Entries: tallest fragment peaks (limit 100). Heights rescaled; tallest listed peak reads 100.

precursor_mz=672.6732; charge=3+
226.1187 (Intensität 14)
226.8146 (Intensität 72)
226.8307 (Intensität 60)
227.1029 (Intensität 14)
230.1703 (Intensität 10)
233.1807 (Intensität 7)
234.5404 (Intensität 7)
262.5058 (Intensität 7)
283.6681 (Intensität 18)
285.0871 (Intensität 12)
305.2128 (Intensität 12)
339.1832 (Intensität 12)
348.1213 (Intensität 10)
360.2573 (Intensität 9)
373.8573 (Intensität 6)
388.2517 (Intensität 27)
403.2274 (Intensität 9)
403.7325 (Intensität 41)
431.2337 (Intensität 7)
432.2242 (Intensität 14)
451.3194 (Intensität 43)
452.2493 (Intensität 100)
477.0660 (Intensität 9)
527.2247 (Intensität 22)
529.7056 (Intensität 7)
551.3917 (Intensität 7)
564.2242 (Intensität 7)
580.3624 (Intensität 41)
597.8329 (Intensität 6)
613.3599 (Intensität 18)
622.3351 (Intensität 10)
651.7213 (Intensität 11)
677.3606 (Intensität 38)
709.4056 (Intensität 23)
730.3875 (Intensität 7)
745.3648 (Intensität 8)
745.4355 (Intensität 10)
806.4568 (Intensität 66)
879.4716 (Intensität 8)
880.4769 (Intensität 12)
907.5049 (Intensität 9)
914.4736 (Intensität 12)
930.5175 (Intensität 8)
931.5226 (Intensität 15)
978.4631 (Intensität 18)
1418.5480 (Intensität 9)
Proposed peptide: (+304.21)-M(+15.99)PQWDMTPEEK(+304.21) [0.99]
PTMs: a TMTpro tag on the N-terminus, oxidation on M1 and a TMTpro tag on K11 | Explained intensity: 54% | Cleavages seen: 8 of 10 | From protein: Probable lipoprotein (lemA, Q6MNN7) | Organism: Bdellovibrio bacteriovorus
Peaks accounted for: 451.3194: y1, 580.3624: y2, 709.4056: y3, 806.4568: y4, 403.7325: y4^2, 907.5049: y5, 452.2493: b1, 677.3606: b3, 978.4631: b5, 613.3599: b3-64, 914.4736: b5-64, 226.1187: int PQ, 227.1029: int PE, 348.1213: int DMT, 527.2247: int PQWD, 305.2128: cleaved tag

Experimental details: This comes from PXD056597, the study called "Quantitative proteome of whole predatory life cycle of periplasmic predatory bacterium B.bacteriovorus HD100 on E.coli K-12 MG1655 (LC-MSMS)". The sample was taken from Bdellovibrio bacteriovorus HD100. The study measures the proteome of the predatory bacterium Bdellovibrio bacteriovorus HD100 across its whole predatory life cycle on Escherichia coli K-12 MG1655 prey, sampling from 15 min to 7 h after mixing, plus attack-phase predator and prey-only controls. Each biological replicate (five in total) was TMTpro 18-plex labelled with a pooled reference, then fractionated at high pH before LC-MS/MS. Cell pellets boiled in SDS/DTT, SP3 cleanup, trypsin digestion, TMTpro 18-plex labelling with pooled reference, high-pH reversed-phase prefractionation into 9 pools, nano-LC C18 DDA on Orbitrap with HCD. Sample conditions: strain: HD100 and K-12 MG1655; material: cell pellet; genotype: wild type; medium: Ca/HEPES buffer. Cleavage enzyme: trypsin. Measured on Orbitrap Fusion Lumos.